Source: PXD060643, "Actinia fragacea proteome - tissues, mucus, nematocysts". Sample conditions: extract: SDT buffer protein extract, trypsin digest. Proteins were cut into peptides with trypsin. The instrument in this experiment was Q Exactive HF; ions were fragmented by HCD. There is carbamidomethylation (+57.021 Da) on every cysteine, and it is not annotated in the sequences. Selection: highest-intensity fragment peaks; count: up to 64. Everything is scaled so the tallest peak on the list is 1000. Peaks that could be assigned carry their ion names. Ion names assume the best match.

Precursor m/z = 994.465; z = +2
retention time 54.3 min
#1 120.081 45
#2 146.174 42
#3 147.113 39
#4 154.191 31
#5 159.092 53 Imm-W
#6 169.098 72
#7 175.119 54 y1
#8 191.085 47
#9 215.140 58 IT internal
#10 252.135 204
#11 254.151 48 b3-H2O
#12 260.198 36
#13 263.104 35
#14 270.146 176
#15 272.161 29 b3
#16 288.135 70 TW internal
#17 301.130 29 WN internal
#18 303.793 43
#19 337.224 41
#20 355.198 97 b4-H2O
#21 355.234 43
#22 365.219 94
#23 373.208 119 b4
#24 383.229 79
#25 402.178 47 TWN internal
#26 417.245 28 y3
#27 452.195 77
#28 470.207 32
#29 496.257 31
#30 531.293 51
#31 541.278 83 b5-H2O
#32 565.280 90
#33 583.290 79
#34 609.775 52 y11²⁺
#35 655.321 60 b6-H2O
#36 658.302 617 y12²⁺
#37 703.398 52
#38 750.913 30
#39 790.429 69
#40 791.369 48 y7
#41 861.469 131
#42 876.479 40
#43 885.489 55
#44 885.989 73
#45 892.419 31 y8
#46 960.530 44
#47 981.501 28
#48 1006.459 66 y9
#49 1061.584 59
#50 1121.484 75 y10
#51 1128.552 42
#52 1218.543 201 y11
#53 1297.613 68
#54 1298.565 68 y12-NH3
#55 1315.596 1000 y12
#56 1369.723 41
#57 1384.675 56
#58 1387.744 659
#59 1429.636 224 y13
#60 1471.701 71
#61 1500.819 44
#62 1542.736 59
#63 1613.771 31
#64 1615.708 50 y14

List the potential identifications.
ASITWNPPDNTGGMEIER
Reliability: 0.99
Runners-up: n/a

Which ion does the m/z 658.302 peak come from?
The ion observed at m/z 658.302 is y12²⁺. It represents the last 12 residues (PPDNTGGMEIER), charge 2+.

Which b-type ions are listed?
b3 and b4.

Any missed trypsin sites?
There are none.

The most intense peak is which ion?
You are looking at y12 at m/z 1315.596, which corresponds to the last 12 residues (PPDNTGGMEIER), charge 1+.